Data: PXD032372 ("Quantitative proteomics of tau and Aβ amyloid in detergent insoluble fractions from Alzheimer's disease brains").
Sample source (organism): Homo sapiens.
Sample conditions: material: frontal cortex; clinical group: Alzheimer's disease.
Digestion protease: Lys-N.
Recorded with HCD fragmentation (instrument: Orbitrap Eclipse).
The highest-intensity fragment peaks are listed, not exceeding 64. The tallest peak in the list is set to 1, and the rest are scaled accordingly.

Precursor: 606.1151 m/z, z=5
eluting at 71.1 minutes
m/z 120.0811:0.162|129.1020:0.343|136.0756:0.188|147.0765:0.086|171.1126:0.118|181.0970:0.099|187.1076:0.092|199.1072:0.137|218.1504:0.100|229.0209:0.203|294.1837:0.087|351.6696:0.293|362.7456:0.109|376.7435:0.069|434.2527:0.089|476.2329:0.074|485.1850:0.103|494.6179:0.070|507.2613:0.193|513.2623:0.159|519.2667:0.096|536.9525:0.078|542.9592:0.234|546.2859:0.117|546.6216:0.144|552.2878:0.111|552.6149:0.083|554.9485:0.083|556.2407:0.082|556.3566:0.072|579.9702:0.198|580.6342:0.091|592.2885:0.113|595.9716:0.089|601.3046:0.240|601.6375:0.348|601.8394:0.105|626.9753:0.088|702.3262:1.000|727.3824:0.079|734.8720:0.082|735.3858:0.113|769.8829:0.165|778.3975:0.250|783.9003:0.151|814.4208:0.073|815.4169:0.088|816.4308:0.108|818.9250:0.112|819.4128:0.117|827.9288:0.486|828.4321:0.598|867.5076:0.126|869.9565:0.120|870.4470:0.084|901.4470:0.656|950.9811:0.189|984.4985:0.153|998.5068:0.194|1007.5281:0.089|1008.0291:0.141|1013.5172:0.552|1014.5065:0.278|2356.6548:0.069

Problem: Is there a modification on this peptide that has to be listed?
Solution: Yep: oxidation on M16.

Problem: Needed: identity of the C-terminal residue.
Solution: Lysine, written K.

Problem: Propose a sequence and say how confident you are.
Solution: KRVATPVDWKDGDSVM(ox)VLPTIPEEEAK
Certainty: 0.99
Other contenders: none

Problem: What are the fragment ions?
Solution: {"218.1504": "y2 +AK", "476.2329": "y4 +EE", "702.3262": "y6 +PE", "351.6696": "y6²⁺", "815.4169": "y7 +I", "1013.5172": "y9 +PT", "507.2613": "y9²⁺", "556.3566": "b5", "376.7435": "b7²⁺ +PV", "867.5076": "b8 +D", "434.2527": "b8²⁺", "734.8720": "b13²⁺", "778.3975": "b14²⁺ +S", "519.2667": "b14³⁺", "827.9288": "b15²⁺ +V", "552.2878": "b15³⁺", "901.4470": "b16²⁺ +M(ox)", "601.3046": "b16³⁺", "950.9811": "b17²⁺ +V", "1007.5281": "b18²⁺ +L", "129.1020": "y1-H2O", "727.3824": "y13-H2O²⁺", "769.8829": "b14-NH3²⁺", "818.9250": "b15-H2O²⁺", "819.4128": "b15-NH3²⁺", "998.5068": "b18-H2O²⁺", "171.1126": "internal-VA", "181.0970": "internal-TP-H2O", "187.1076": "internal-SV", "199.1072": "internal-TP", "485.1850": "internal-PEEE", "601.6375": "b16³⁺+i", "828.4321": "b15²⁺+i", "1008.0291": "b18²⁺+i"}

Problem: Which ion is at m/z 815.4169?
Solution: The ion y7 accounts for m/z 815.4169: the last 7 residues (IPEEEAK), charge 1+.

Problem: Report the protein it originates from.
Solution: Peroxiredoxin-6 (PRDX6, P30041), residues 173 to 199.

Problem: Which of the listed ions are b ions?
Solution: b5, b7, b8, b13, b14, b15, b16, b17 and b18.

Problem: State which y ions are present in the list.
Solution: y2, y4, y6, y7 and y9.